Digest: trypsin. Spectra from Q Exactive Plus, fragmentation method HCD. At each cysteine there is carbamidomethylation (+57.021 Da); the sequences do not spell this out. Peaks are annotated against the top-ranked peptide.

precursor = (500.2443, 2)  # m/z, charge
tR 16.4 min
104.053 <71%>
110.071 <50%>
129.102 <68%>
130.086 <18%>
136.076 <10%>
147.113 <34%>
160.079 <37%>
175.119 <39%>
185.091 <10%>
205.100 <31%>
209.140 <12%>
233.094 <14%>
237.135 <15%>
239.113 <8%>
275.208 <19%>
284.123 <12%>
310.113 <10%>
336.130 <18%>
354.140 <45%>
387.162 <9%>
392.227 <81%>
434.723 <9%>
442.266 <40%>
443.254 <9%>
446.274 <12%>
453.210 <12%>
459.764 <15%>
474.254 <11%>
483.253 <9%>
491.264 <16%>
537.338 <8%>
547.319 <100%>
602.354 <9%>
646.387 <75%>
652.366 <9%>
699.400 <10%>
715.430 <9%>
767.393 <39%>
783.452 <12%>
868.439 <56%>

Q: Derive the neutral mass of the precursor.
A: Take the m/z, subtract 1.00728, multiply what remains by 2, and you get 998.474 Da.

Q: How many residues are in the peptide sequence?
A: 8 residues.

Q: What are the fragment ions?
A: 104.05 -> imm. M, 129.10 -> y1-18, 130.09 -> y1-17, 136.08 -> imm. Y, 147.11 -> y1, 205.10 -> a2, 233.09 -> b2, 275.21 -> y2, 434.72 -> y7^2, 537.34 -> y4, 652.37 -> y5, 767.39 -> y6, 868.44 -> y7

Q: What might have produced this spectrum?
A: MTDDYVKK
Assignment confidence: secure
Probable co-eluting peptide: DPALKPTEK [z=2] - 284.12 -> b3, 474.25 -> y4, 602.35 -> y5, 715.43 -> y6